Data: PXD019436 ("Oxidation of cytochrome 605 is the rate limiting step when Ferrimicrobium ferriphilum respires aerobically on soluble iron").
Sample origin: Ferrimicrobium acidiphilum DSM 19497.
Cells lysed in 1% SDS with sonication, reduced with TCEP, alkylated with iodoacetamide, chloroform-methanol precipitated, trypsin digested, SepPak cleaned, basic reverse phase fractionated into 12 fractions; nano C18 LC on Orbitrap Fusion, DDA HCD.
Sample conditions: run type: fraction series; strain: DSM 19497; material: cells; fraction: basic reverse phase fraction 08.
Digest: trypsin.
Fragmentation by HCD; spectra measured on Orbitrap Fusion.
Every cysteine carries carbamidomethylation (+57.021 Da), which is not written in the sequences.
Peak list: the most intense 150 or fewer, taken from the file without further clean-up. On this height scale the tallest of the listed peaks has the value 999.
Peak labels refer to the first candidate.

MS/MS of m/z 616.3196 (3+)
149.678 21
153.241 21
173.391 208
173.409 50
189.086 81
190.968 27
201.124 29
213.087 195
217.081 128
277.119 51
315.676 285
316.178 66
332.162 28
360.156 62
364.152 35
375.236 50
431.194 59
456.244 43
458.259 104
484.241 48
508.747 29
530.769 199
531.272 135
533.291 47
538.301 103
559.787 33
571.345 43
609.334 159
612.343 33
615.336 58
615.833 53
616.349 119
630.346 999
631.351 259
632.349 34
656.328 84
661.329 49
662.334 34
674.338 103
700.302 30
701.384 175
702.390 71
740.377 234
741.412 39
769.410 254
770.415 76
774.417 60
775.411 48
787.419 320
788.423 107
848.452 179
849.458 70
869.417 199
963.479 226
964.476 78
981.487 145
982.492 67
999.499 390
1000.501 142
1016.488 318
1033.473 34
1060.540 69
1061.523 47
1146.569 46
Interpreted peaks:
189.086 → a2
201.124 → internal SL
213.087 → internal PD
217.081 → b2
315.676 → y6(2+)
316.178 → y6(2+) 13C
360.156 → internal PDF
431.194 → internal PDFA
458.259 → b4
484.241 → internal PGDTL
530.769 → y10(2+)
531.272 → y10(2+) 13C
533.291 → y5
630.346 → y6
631.351 → y6 13C
632.349 → y6 13C2
656.328 → b6-H2O
674.338 → b6
701.384 → y7
702.390 → y7 13C
769.410 → b7-H2O
770.415 → b7-H2O 13C
787.419 → b7
788.423 → b7 13C
848.452 → y8
849.458 → y8 13C
963.479 → y9
964.476 → y9 13C
981.487 → b9-H2O
982.492 → b9-H2O 13C
999.499 → b9
1000.501 → b9 13C
1060.540 → y10
1146.569 → b10
Candidates: {"ESLKTDIPDFAPGDTLK": "99%"}
Precursor mass error: +0.5 ppm; Share of listed intensity explained: 70%; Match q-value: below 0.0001; Organism: Ferrimicrobium acidiphilum